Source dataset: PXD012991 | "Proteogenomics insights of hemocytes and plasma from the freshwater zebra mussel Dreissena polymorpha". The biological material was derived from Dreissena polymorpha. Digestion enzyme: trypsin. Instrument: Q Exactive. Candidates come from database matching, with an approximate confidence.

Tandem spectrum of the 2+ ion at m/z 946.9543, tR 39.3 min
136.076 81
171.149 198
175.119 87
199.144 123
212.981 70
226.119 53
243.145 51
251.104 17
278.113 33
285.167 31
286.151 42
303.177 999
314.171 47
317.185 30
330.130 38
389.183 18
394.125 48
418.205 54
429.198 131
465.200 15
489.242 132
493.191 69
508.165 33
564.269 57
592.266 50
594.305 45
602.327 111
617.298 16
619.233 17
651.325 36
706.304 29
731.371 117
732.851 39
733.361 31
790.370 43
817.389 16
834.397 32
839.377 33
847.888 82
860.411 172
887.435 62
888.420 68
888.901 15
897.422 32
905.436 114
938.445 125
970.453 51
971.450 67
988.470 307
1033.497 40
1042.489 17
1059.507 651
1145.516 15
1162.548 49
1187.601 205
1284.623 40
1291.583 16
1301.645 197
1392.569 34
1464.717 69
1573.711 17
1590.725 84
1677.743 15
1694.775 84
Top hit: VVDDYNKAQEEIADQR
How sure: 99%
Modifications: none
Chemical formula: C79H125N23O31
Mass error: +1.5 ppm
Bonds covered: 15 of 15
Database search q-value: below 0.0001
From protein: FERM domain-containing protein (DPMN_055454, A0A9D4CQT9)
Position in protein: 371-386
Fragment assignments:
ion	m/z
Imm-Y	136.076
a2	171.149
y1	175.119
b2	199.144
int NK	243.145
int YN	278.113
y2-18	285.167
y2-17	286.151
y2	303.177
b3	314.171
int VDD	330.130
int DDY	394.125
y3	418.205
b4	429.198
y4	489.242
int VDDY	493.191
int DDYN	508.165
a5	564.269
b5	592.266
y10^2+	594.305
y5	602.327
y11^2+	651.325
b6	706.304
y6	731.371
y12^2+	732.851
y13^2+	790.370
b7	834.397
y14-17^2+	839.377
y14^2+	847.888
y7	860.411
y15-17^2+	888.901
y15^2+	897.422
b8	905.436
prec-17^2+	938.445
y8-18	970.453
y8-17	971.450
y8	988.470
b9	1033.497
y9-17	1042.489
y9	1059.507
b10-17	1145.516
b10	1162.548
y10	1187.601
y11-17	1284.623
b11	1291.583
y11	1301.645
y12	1464.717
b14-17	1573.711
b14	1590.725
y14-17	1677.743
y14	1694.775